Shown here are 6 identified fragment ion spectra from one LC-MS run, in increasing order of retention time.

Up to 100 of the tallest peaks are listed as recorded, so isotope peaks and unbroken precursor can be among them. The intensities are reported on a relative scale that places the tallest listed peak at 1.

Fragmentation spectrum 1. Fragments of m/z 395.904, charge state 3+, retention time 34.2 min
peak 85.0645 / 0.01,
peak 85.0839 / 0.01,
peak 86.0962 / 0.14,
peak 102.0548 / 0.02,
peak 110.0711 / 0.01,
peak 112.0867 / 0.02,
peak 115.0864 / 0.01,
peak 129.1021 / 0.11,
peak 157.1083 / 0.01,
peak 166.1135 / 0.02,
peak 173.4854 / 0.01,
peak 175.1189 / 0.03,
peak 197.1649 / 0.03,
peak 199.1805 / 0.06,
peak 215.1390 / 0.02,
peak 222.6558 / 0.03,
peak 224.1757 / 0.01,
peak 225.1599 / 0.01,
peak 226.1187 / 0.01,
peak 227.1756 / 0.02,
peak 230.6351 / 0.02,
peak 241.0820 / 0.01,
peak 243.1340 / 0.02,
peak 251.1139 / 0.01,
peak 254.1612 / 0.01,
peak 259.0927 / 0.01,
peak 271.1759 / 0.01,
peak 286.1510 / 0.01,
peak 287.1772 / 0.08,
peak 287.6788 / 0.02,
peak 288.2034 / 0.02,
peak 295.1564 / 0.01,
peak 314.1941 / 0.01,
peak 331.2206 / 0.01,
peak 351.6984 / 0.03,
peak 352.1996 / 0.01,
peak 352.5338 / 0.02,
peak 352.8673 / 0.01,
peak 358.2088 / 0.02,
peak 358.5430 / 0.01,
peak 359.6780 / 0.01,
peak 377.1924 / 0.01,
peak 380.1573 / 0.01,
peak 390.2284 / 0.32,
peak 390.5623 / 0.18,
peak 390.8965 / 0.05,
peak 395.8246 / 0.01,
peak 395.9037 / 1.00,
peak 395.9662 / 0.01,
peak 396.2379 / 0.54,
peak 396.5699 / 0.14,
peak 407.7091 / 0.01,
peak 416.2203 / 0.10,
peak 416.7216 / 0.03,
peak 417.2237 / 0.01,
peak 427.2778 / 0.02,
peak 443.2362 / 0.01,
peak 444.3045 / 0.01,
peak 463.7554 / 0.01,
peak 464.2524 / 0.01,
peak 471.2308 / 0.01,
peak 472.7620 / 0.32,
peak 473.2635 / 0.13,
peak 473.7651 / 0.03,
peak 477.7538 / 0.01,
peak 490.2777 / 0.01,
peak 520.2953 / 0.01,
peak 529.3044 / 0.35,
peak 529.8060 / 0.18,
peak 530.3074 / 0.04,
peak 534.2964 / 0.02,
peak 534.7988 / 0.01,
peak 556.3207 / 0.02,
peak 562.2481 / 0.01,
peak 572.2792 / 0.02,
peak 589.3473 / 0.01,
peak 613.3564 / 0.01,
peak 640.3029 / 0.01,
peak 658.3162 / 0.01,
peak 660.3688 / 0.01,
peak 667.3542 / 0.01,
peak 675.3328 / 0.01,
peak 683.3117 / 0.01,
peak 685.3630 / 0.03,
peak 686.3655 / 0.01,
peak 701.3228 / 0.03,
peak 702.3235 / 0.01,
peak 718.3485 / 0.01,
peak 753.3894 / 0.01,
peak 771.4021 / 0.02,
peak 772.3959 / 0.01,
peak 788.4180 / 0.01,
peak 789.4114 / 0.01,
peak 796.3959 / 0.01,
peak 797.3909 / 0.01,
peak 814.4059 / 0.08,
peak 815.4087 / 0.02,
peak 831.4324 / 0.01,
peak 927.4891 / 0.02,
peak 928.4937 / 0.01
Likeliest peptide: KLLEEERRL - confident, 99%
Peak identities:
288.2034 y2 +RL
444.3045 y3 +R
222.6558 y3++
287.1772 y4++ +E
351.6984 y5++ +E
831.4324 y6 +E
416.2203 y6++
472.7620 y7++ +L
529.3044 y8++ +L
613.3564 b5
271.1759 y2-NH3
427.2778 y3-NH3
556.3207 y4-NH3
685.3630 y5-NH3
814.4059 y6-NH3
407.7091 y6-NH3++
927.4891 y7-NH3
463.7554 y7-H2O++
464.2524 y7-NH3++
520.2953 y8-H2O++
224.1757 b2-H2O
225.1599 b2-NH3
390.2284 prec-NH3+++
395.9037 prec+++
199.1805 internal LL-CO
215.1390 internal LE-CO
227.1756 internal LL
241.0820 internal EE-H2O
243.1340 internal LE
259.0927 internal EE
286.1510 internal ER
86.0962 Imm-L/I
102.0548 Imm-E
112.0867 Imm-R-NH3
287.6788 y4++ isotope
352.1996 y5++ isotope
390.5623 prec-NH3+++ isotope
390.8965 prec-NH3+++ 2nd isotope
396.2379 prec+++ isotope
396.5699 prec+++ 2nd isotope
416.7216 y6++ isotope
417.2237 y6++ 2nd isotope
473.2635 y7++ isotope
473.7651 y7++ 2nd isotope
529.8060 y8++ isotope
530.3074 y8++ 2nd isotope
686.3655 y5-NH3 isotope
815.4087 y6-NH3 isotope
928.4937 y7-NH3 isotope

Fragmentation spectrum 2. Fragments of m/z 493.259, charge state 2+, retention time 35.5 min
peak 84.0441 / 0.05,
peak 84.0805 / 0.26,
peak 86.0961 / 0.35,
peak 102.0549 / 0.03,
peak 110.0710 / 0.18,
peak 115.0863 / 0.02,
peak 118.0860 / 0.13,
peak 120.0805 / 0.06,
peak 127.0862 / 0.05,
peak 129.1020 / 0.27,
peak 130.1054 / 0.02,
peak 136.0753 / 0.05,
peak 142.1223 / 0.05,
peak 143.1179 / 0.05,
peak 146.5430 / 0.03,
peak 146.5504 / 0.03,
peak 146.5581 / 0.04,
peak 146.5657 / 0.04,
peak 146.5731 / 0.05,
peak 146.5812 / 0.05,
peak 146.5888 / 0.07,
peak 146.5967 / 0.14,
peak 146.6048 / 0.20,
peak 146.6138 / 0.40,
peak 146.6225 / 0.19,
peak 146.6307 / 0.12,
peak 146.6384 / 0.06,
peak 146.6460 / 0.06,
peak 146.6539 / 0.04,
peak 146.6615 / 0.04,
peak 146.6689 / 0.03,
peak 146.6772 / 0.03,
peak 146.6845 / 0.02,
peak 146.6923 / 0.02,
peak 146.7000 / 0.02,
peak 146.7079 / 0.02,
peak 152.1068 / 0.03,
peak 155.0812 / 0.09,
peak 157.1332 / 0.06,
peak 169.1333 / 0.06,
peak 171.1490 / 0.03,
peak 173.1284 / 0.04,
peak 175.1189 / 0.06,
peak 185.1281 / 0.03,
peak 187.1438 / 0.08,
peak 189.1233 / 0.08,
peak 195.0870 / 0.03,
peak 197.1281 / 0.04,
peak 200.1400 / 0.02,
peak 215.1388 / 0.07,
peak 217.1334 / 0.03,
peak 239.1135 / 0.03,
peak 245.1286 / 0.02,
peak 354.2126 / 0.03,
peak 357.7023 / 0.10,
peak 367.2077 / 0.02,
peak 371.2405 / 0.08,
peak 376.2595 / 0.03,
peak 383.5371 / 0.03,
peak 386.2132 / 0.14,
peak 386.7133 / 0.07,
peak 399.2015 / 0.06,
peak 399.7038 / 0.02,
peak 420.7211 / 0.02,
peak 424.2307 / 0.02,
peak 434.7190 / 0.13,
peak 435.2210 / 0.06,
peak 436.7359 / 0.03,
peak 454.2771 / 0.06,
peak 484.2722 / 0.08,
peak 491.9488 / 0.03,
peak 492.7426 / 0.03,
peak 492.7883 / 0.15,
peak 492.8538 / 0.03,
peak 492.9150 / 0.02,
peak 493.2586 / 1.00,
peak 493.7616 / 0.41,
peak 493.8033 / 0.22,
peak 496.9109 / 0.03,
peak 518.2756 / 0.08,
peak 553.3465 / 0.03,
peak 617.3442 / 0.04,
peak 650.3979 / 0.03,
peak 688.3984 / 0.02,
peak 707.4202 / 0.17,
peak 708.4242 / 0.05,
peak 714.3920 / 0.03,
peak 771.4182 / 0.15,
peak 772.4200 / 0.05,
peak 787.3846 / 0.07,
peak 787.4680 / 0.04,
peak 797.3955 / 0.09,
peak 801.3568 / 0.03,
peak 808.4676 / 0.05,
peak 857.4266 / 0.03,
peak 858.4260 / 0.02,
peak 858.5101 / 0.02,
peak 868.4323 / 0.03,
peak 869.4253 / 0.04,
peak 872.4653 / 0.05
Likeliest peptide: KTHGPFEAV - probable, 90%
Peak identities:
118.0860 y1 +V
189.1233 y2 +A
367.2077 b3 +KTH
424.2307 b4 +G
797.3955 b7 +PFE
399.2015 b7++
868.4323 b8 +A
434.7190 b8++
493.2586 prec++
84.0441 Imm-E-H2O
84.0805 Imm-K-NH3
102.0549 Imm-E
110.0710 Imm-H
120.0805 Imm-F
399.7038 b7++ isotope
435.2210 b8++ isotope
493.7616 prec++ isotope

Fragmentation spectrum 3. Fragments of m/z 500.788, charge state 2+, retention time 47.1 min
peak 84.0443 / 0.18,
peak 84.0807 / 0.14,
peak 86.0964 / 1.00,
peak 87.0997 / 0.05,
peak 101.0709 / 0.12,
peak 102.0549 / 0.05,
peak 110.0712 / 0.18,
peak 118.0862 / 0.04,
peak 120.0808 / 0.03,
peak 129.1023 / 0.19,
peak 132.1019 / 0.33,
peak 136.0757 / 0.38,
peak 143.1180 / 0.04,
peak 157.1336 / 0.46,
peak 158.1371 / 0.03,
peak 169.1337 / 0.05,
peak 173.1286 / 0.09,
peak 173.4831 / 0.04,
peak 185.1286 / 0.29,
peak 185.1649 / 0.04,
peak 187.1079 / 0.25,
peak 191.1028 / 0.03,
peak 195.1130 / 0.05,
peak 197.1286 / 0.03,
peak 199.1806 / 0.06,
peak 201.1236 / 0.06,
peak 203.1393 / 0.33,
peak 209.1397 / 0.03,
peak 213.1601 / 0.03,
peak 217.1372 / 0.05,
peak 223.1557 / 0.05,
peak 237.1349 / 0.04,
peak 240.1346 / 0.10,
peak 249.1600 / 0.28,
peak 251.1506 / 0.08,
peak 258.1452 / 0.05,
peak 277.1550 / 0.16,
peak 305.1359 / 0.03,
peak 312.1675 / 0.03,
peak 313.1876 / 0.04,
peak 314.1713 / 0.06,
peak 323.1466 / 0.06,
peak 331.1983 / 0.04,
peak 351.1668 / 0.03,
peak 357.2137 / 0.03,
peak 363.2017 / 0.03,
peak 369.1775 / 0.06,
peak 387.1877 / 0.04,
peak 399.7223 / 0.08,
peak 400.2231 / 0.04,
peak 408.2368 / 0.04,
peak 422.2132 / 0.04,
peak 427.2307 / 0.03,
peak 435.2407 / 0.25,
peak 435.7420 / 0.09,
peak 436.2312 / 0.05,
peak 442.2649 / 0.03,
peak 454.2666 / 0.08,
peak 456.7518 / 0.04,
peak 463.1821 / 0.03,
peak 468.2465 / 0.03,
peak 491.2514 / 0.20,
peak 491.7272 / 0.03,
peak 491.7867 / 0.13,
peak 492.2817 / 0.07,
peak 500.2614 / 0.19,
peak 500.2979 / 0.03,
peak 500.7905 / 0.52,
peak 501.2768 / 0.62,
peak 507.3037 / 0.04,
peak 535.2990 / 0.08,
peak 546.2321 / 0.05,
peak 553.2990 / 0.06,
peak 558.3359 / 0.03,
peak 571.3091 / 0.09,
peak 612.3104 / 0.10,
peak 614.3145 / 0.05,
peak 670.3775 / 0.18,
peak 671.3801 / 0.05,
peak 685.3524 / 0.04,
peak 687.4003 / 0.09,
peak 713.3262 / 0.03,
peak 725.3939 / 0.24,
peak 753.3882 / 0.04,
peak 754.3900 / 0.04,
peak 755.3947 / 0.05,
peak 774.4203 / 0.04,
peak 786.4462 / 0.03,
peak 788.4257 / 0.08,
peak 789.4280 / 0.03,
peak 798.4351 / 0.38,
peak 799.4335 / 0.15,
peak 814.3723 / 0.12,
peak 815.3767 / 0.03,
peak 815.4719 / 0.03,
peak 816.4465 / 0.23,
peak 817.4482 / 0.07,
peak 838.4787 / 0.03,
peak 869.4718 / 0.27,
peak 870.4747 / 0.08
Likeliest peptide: ALEKEVQAL - confident, 99%
Peak identities:
132.1019 y1 +L
203.1393 y2 +A
331.1983 y3 +Q
687.4003 y6 +KEV
816.4465 y7 +E
185.1286 b2 +AL
314.1713 b3 +E
442.2649 b4 +K
571.3091 b5 +E
670.3775 b6 +V
798.4351 b7 +Q
399.7223 b7++
869.4718 b8 +A
435.2407 b8++
313.1876 y3-H2O
456.7518 y8-NH3++
553.2990 b5-H2O
277.1550 b5-H2O++
157.1336 a2
491.7867 prec-H2O++
500.7905 prec++
240.1346 internal EK-H2O
258.1452 internal EK
357.2137 internal KEV
369.1775 internal EKE-H2O
387.1877 internal EKE
84.0443 Imm-E-H2O
84.0807 Imm-K-NH3
86.0964 Imm-L/I
101.0709 Imm-Q
102.0549 Imm-E
87.0997 Imm-L/I isotope
158.1371 a2 isotope
400.2231 b7++ isotope
435.7420 b8++ isotope
671.3801 b6 isotope
799.4335 b7 isotope
817.4482 y7 isotope
870.4747 b8 isotope
Apparently also in the isolation window: YLIGQHVTA (2+, m/z 501.27): y2 191.1028, y4 427.2307, y6 612.3104, y7 725.3939, y8 838.4787

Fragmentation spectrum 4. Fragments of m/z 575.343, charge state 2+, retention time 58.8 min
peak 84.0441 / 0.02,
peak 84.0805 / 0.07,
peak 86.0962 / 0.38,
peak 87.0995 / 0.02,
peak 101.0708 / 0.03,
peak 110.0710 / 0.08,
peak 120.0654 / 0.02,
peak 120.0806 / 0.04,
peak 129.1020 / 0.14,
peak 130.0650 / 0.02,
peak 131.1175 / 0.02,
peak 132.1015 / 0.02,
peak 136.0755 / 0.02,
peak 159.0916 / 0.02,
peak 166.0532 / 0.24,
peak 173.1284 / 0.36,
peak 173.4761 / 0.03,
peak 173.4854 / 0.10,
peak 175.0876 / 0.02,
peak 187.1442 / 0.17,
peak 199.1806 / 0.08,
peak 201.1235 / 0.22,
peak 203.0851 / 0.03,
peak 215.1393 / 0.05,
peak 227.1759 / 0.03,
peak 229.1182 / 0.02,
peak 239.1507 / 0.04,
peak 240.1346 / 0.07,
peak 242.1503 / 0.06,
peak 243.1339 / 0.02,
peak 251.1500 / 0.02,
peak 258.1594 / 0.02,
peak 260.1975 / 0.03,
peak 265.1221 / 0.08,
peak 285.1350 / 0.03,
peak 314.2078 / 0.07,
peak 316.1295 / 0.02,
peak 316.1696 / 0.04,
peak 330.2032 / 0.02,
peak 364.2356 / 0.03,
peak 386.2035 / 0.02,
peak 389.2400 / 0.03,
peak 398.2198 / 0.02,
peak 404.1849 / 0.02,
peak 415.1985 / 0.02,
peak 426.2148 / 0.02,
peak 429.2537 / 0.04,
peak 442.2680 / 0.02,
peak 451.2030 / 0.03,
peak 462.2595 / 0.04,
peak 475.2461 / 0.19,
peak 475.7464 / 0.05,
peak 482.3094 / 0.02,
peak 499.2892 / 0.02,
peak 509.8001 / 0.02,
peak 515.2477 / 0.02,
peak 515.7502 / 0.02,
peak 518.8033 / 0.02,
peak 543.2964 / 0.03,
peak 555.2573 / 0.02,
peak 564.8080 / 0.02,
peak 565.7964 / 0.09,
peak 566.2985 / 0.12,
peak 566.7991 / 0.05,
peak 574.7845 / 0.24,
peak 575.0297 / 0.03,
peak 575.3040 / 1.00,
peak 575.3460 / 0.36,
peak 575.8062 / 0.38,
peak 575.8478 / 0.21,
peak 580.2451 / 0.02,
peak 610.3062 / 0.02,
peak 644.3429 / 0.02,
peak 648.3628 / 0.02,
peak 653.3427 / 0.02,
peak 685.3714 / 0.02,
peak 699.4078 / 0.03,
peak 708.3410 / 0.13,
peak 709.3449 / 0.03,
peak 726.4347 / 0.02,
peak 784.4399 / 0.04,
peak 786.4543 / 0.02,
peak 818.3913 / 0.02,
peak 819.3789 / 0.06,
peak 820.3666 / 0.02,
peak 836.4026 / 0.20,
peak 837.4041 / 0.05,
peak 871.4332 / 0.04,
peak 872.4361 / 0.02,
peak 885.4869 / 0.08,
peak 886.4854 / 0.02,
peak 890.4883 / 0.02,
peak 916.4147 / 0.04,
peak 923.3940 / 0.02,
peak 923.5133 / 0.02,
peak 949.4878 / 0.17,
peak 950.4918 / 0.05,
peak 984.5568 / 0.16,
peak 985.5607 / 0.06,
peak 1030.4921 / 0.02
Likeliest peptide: ILHFHIEKL - confident, 99%
Peak identities:
132.1015 y1 +L
260.1975 y2 +K
389.2400 y3 +E
786.4543 y6 +FHI
923.5133 y7 +H
462.2595 y7++
518.8033 y8++ +L
227.1759 b2 +IL
364.2356 b3 +H
648.3628 b5 +FH
890.4883 b7 +IE
509.8001 b8++ +K
199.1806 a2
575.3460 prec++
84.0441 Imm-E-H2O
84.0805 Imm-K-NH3
86.0962 Imm-L/I
110.0710 Imm-H
120.0806 Imm-F
87.0995 Imm-L/I isotope
575.8478 prec++ isotope
Apparently also in the isolation window: SLIQKEWVM(+15.99) (2+, m/z 575.30): y1 166.0532, b2 201.1235, y2 265.1221, b3 314.2078, b4 442.2680, y3 451.2030, y4 580.2451, b6 699.4078, y5 708.3410, y6 836.4026, b7 885.4869, y7 949.4878, b8 984.5568

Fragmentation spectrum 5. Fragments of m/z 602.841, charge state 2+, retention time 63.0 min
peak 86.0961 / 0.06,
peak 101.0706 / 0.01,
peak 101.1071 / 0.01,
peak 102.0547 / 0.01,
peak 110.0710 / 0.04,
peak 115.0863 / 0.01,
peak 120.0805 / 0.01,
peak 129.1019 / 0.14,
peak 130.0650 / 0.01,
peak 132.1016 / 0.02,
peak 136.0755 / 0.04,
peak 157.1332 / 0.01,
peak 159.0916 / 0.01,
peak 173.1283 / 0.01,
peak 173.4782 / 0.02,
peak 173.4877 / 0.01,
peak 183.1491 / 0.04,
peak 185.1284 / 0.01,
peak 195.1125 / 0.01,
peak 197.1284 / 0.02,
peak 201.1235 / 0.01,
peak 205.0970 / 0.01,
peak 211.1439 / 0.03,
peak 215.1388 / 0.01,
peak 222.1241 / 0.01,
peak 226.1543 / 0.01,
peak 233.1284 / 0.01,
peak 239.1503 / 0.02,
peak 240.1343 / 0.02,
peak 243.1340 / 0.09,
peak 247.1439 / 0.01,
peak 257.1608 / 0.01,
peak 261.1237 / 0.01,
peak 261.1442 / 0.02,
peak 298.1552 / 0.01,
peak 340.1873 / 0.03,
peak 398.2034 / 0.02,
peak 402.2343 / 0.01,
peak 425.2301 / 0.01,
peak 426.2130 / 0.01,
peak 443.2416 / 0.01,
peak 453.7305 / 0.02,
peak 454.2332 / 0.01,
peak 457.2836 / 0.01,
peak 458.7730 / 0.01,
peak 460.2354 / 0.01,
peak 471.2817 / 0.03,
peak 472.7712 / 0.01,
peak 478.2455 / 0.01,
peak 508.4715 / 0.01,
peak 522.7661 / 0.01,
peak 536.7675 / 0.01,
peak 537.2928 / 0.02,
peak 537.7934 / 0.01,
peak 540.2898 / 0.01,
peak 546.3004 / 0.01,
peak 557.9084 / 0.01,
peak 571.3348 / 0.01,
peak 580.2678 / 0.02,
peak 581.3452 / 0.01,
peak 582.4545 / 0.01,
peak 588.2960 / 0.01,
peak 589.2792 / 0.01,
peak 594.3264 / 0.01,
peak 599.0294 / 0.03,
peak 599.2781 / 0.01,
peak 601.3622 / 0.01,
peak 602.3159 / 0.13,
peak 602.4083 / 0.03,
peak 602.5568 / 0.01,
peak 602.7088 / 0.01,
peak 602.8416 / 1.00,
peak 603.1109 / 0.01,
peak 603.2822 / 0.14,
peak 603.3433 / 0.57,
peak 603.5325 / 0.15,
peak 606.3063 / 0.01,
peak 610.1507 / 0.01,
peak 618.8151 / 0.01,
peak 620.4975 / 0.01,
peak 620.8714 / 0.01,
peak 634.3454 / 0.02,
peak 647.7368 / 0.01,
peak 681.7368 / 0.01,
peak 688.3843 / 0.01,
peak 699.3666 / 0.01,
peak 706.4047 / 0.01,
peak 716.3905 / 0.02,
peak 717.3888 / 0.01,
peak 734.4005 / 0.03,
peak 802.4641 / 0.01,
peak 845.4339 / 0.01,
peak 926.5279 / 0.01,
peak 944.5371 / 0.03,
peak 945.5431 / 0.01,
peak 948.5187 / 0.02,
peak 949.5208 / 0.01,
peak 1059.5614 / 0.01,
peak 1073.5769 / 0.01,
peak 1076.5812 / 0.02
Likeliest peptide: KQWKYPIEL - confident, 99%
Peak identities:
132.1016 y1 +L
261.1442 y2 +E
471.2817 y4 +PI
634.3454 y5 +Y
948.5187 y7 +WK
1076.5812 y8 +Q
257.1608 b2 +KQ
443.2416 b3 +W
571.3348 b4 +K
734.4005 b5 +Y
944.5371 b7 +PI
472.7712 b7++
1073.5769 b8 +E
537.2928 b8++
243.1340 y2-H2O
1059.5614 y8-NH3
239.1503 b2-H2O
240.1343 b2-NH3
425.2301 b3-H2O
426.2130 b3-NH3
716.3905 b5-H2O
926.5279 b7-H2O
101.1071 a1
706.4047 a5
594.3264 prec-NH3++
602.8416 prec++
340.1873 internal PIE
478.2455 internal WKY
606.3063 internal QWKY
86.0961 Imm-L/I
101.0706 Imm-Q
102.0547 Imm-E
136.0755 Imm-Y
159.0916 Imm-W
537.7934 b8++ isotope
603.3433 prec++ isotope
717.3888 b5-H2O isotope
945.5431 b7 isotope
949.5208 y7 isotope

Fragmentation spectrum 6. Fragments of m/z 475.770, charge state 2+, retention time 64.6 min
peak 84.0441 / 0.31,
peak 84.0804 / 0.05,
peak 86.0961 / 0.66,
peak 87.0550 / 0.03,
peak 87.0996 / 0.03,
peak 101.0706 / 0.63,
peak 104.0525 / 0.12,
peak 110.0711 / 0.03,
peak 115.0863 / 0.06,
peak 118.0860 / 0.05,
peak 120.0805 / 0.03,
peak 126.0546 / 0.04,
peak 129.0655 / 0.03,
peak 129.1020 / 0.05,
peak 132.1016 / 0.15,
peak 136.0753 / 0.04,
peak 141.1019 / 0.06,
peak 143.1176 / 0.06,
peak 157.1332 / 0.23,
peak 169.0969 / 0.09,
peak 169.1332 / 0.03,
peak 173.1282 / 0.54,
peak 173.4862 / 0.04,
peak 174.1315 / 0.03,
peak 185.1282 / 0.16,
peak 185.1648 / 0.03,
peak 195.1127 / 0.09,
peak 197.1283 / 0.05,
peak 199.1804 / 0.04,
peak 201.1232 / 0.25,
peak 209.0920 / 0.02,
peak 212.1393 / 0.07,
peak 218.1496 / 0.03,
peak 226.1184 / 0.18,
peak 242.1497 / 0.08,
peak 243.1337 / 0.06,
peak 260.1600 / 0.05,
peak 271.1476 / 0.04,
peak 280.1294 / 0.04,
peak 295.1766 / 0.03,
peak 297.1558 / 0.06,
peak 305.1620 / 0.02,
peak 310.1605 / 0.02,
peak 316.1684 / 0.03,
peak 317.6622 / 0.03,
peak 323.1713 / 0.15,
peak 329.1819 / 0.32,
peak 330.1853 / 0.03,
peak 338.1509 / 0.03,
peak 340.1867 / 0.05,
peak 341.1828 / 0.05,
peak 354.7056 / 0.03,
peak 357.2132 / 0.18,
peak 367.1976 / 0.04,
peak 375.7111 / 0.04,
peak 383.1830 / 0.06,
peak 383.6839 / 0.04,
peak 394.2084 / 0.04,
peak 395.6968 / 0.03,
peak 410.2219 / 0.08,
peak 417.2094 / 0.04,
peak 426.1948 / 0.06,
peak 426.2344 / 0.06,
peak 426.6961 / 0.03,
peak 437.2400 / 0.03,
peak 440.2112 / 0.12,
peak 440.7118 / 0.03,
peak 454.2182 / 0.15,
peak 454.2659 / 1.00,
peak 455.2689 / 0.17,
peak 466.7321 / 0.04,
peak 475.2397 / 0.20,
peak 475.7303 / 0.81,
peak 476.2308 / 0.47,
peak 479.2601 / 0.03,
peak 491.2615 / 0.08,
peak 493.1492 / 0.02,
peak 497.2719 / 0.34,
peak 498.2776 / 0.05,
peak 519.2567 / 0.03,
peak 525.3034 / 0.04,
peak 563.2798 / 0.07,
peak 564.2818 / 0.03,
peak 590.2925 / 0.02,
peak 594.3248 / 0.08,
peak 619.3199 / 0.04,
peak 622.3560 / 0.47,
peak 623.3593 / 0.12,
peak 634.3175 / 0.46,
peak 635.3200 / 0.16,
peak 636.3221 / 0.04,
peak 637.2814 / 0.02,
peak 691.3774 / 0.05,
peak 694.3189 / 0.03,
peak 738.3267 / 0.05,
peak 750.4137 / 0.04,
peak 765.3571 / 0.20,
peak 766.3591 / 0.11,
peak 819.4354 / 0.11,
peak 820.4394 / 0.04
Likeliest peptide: SLQPAPPQL - confident, 99%
Peak identities:
132.1016 y1 +L
260.1600 y2 +Q
357.2132 y3 +P
454.2659 y4 +P
525.3034 y5 +A
622.3560 y6 +P
750.4137 y7 +Q
201.1232 b2 +SL
329.1819 b3 +Q
426.2344 b4 +P
497.2719 b5 +A
594.3248 b6 +P
691.3774 b7 +P
819.4354 b8 +Q
242.1497 y2-H2O
243.1337 y2-NH3
340.1867 y3-NH3
437.2400 y4-NH3
479.2601 b5-H2O
173.1282 a2
141.1019 internal PA-CO
169.0969 internal PA
195.1127 internal PP
226.1184 internal QP
297.1558 internal QPA
323.1713 internal PPQ
394.2084 internal QPAP
491.2615 internal PAPPQ
84.0441 Imm-Q-NH3
86.0961 Imm-L/I
101.0706 Imm-Q
87.0996 Imm-L/I isotope
174.1315 a2 isotope
330.1853 b3 isotope
455.2689 y4 isotope
498.2776 b5 isotope
623.3593 y6 isotope
820.4394 b8 isotope

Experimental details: The sample was sourced from Homo sapiens. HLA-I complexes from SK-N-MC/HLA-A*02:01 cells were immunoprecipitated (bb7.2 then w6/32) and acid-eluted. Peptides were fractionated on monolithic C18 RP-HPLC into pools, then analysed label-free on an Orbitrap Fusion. No protease step here; the peptides were measured undigested. Run on Orbitrap Fusion, fragmented with HCD.